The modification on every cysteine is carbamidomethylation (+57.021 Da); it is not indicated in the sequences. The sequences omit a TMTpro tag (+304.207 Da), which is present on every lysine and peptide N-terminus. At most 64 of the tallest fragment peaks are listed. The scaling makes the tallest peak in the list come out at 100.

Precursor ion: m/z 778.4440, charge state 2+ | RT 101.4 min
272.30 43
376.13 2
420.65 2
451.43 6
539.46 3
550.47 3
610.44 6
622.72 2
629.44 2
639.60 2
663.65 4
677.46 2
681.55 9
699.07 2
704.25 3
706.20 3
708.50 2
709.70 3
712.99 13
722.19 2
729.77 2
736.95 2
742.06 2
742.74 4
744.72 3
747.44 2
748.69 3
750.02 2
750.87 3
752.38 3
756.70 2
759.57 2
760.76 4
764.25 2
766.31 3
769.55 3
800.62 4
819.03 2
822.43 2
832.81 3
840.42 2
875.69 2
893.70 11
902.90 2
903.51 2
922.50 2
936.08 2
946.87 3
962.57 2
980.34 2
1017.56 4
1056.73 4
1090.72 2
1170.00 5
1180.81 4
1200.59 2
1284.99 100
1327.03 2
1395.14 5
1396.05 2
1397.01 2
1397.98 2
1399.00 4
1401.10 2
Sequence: AYAAVLYIDPR, 0.99
Modifications: only the fixed ones
Molecular formula: C67[13C]7H115N15[15N]2O19
Monoisotopic mass: 1554.8731 Da
Mass error: +0.2 ppm
Explained intensity: 57%
Cleavages seen: 8 of 10
Organism: Homo sapiens
Precursor neutral mass: 1554.873 Da
Stretches of unproven order: V5-L6, P10-R11
Assignments: 272.30 -> y(2) +PR, 946.87 -> y(8), 1180.81 -> y(10) +YA, 539.46 -> b(2) +AY, 610.44 -> b(3) +A, 681.55 -> b(4) +A, 893.70 -> b(6) +VL, 1056.73 -> b(7) +Y, 1170.00 -> b(8) +I, 1284.99 -> b(9) +D, 769.55 -> precursor-H2O++

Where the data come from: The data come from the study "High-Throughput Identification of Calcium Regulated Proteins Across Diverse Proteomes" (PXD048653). The sample was prepared from Homo sapiens. Protein digestion was performed with trypsin. Setup: Orbitrap Eclipse, CID. Low-resolution MS/MS; allow 0.5 m/z on fragment masses.